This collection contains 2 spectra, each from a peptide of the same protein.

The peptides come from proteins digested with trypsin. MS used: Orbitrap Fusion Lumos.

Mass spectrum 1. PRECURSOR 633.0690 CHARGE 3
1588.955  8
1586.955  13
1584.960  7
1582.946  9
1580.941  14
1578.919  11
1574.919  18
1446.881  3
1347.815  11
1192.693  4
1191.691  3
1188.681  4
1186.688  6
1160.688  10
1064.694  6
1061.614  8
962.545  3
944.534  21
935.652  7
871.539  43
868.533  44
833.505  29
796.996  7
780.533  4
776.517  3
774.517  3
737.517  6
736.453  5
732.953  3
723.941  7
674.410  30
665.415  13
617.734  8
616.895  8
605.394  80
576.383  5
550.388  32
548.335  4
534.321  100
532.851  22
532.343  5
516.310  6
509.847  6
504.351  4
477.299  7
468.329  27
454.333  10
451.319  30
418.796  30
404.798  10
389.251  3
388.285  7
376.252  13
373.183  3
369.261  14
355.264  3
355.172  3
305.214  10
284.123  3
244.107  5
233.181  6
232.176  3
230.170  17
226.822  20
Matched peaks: y1 +K(tmtpro) = 451.319, y2 +V = 550.388, y3 +D = 665.415, y4 +A = 736.453, y5 +P = 833.505, y6 +T(fo) = 962.545, y7 +V = 1061.614, y8 +V = 1160.688, b1 +(tmtpro)-K(tmtpro) = 737.517, b1 2+ = 369.261, b2 2+ +V = 418.796, b3 +V = 935.652, b3 2+ = 468.329, b4 +T(fo) = 1064.694, b4 2+ = 532.851, b6 2+ +PA = 616.895, b7 +D = 1347.815, b7 2+ = 674.410, b8 +V = 1446.881, b8 2+ = 723.941, y6-H2O = 944.534, int(PAD) = 284.123, tag ion = 305.214
Putative peptide: (tmtpro)-K(tmtpro)VVT(fo)PADVK(tmtpro) [probable]

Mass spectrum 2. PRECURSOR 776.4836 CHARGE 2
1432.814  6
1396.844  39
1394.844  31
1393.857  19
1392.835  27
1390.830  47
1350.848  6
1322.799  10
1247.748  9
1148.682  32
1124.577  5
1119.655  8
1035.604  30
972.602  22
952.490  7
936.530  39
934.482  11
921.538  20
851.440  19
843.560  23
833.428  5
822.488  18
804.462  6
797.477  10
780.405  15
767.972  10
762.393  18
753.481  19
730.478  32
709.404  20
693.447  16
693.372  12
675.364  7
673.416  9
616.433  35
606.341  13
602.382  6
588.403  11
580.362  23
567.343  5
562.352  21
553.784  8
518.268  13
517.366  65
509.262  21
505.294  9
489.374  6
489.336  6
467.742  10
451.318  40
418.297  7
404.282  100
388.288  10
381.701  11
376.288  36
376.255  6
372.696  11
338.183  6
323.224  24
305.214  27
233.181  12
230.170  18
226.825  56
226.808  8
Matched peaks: y1 +K(tmtpro) = 451.318, y2 +T(fo) = 580.362, y3 +E = 709.404, y4 +L = 822.488, y5 +N = 936.530, y6 +V = 1035.604, y7 +I = 1148.682, b1 +(tmtpro)-V = 404.282, b2 +I = 517.366, b3 +V = 616.433, b4 +N = 730.478, b5 +L = 843.560, b6 +E = 972.602, y2-H2O = 562.352, a1 = 376.288, a2 = 489.374, precursor-NH3 2+ = 767.972, tag ion = 305.214
Putative peptide: (tmtpro)-VIVNLET(fo)K(tmtpro) [probable]

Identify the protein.
Copper-containing nitrite reductase (Bd2608, Q6MK08).

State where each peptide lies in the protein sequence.
VIVNLETK (54-61), KVVTPADVK (455-463).

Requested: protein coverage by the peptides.
The peptides cover 17 of the 471 residues, i.e. 4%.